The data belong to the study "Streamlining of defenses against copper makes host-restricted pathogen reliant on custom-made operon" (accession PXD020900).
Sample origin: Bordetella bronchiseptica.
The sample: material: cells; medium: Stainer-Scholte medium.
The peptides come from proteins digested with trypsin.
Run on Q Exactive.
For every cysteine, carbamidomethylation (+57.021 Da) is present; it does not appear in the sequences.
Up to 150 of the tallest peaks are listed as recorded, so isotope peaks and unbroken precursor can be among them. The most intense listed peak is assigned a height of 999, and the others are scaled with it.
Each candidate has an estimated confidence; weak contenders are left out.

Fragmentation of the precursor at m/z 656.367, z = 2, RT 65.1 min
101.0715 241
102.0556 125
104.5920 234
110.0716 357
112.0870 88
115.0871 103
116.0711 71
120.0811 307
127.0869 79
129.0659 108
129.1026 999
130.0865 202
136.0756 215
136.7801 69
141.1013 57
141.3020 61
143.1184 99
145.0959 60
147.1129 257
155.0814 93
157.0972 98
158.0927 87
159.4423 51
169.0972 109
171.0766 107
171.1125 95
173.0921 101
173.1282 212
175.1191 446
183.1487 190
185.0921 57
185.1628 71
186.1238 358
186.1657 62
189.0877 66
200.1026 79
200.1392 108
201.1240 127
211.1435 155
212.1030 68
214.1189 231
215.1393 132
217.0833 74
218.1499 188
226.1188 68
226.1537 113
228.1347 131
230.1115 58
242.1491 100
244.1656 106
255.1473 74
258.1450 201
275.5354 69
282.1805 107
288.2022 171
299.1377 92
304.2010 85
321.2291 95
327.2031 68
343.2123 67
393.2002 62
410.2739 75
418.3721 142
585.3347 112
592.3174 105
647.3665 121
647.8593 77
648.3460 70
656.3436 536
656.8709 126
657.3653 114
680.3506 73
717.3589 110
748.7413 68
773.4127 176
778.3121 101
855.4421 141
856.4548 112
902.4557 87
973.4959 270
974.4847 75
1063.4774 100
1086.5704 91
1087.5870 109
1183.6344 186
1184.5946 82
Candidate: KPLAETSPAEIR, 99%
Chemical formula: C57H98N16O19
Calculated monoisotopic mass: 1310.7194 Da
Cleavages seen: 8 of 11
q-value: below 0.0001
Source protein: Gluconate 5-dehydrogenase (L490_4796, A0ABR4REZ2)
Protein positions: 105-116
Precursor neutral mass: 1310.719 Da
Residues whose order the peaks leave open: T6-S7, P8-E10
Explained peaks: 175.1191 y_1, 288.2022 y_2, 585.3347 y_5, 773.4127 y_7, 902.4557 y_8, 973.4959 y_9, 1086.5704 y_10, 1183.6344 y_11, 592.3174 y_11++, 226.1537 b_2, 410.2739 b_4, 158.0927 y_1-NH3, 321.2291 b_3-H2O, 647.3665 precursor-H2O++, 647.8593 precursor-NH3++, 102.0556 imm. E, 112.0870 imm. R-NH3